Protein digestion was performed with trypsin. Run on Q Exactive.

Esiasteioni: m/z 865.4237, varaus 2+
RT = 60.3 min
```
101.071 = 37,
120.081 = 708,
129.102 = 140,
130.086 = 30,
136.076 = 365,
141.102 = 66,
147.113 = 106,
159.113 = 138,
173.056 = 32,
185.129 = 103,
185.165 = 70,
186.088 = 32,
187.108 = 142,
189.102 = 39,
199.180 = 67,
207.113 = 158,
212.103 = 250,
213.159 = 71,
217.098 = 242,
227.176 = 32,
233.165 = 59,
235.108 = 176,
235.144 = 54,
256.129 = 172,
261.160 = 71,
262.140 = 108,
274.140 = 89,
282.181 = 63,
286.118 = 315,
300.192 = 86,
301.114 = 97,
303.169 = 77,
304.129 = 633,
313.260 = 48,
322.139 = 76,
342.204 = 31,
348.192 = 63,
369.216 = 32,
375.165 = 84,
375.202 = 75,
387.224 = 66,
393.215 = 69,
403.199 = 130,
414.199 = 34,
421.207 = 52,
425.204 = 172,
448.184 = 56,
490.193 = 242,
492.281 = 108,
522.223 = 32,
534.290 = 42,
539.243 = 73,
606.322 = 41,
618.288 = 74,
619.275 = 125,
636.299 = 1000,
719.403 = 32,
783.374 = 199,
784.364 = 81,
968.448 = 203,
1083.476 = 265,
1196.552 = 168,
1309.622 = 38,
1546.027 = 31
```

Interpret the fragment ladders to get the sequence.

Neutral precursor mass: 1728.833 Da, from m/z 865.4237 at charge 2+.

y fragments, read from the C-terminus, starting with one water and one proton (19.018):
y1 147.113: +128.095 = K
y2 262.140: +115.027 = D
y3 425.204: +163.064 = Y
y4 539.243: +114.039 = N
y5 636.299: +97.056 = P
y6 783.374: +147.075 = F
y8 968.448: +185.074 = possibly A + N, or G + Q (order not shown)
y9 1083.476: +115.028 = D
y10 1196.552: +113.076 = L/I
From the final y ion to the full peptide (MH+): 533.29 = a stretch of undetermined residues

For the b series, read from the N-terminus and start from a proton (1.007):
b2 235.108: +234.101 = possibly A + Y, or F + S, or H + P (order not shown)
b3 322.139: +87.031 = S
b4 421.207: +99.068 = V
b5 534.290: +113.083 = L/I

So far the sequence reads [234.101 Da]SVLLD[185.074 Da]FPNYDK, with masses in place of the unread parts. Any L could be I.

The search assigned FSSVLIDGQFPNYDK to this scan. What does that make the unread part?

FS weighs 234.100, for the gap of 234.101.
GQ weighs 185.080, for the gap of 185.074.
The peptide's calculated mass is 1728.836 Da.

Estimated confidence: 0.99
Fragment annotation: Q immonium = 101.071; F immonium = 120.081; y1-H2O = 129.102; y1-NH3 = 130.086; Y immonium = 136.076; y1 = 147.113; int. SV-CO = 159.113; int. DG = 173.056; int. VL-CO = 185.165; int. GQ = 186.088; int. SV = 187.108; int. LI-CO = 199.180; a2 = 207.113; int. PN = 212.103; int. VL = 213.159; b2-H2O = 217.098; int. LI = 227.176; b2 = 235.108; int. SSV-H2O = 256.129; y2 = 262.140; int. SSV = 274.140; int. SVL-H2O = 282.181; int. SVL = 300.192; int. DGQ = 301.114; b3-H2O = 304.129; b3 = 322.139; int. LID = 342.204; int. PNY = 375.165; int. SSVL = 387.224; a4 = 393.215; b4-H2O = 403.199; int. IDGQ = 414.199; b4 = 421.207; y3 = 425.204; int. DGQF = 448.184; int. PNYD = 490.193; y4-NH3 = 522.223; b5 = 534.290; y4 = 539.243; y5-H2O = 618.288; y5-NH3 = 619.275; y5 = 636.299; y6 = 783.374; y8 = 968.448; y9 = 1083.476; y10 = 1196.552